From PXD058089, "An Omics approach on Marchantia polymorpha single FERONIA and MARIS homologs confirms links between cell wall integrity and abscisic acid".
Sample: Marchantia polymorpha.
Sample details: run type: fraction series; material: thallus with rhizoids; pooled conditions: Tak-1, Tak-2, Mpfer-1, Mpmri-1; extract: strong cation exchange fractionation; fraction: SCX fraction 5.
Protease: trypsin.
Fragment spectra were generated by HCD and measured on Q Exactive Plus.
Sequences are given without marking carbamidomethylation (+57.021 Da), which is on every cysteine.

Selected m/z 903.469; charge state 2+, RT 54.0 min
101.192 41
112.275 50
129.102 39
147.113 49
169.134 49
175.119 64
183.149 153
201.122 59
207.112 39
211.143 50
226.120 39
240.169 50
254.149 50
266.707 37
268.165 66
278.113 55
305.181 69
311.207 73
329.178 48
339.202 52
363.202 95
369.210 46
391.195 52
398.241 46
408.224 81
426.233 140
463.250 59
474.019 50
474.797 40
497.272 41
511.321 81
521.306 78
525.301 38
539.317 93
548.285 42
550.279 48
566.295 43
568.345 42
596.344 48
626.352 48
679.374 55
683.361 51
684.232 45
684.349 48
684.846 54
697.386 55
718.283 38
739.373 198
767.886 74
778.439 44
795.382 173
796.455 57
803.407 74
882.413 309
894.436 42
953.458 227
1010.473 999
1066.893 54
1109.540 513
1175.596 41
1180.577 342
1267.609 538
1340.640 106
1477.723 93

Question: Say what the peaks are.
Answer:
147.113	y1
305.181	y3
463.250	y5
550.279	y6
795.382	y9
882.413	y10
953.458	y11
1010.473	y12
1109.540	y13
1180.577	y14
1267.609	y15
739.373	y17^2
767.886	y18^2
803.407	y19^2
201.122	b2
329.178	b4
426.233	b5
539.317	b6
626.352	b7
697.386	b8
796.455	b9
129.102	y1-18
254.149	b3-18
408.224	b5-18
521.306	b6-18
679.374	b8-18
778.439	b9-18
398.241	a5
511.321	a6
183.149	int. PI-28
211.143	int. PI
226.120	int. AGP
268.165	int. GPI
339.202	int. AGPI
369.210	int. PISA
525.301	int. PISAVG

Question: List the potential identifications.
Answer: LSAGPISAVGASGSTSSASAK
Match probability: 0.99

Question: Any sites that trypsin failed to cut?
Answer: Count: 0.

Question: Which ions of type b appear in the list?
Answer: b2, b4, b5, b6, b7, b8 and b9.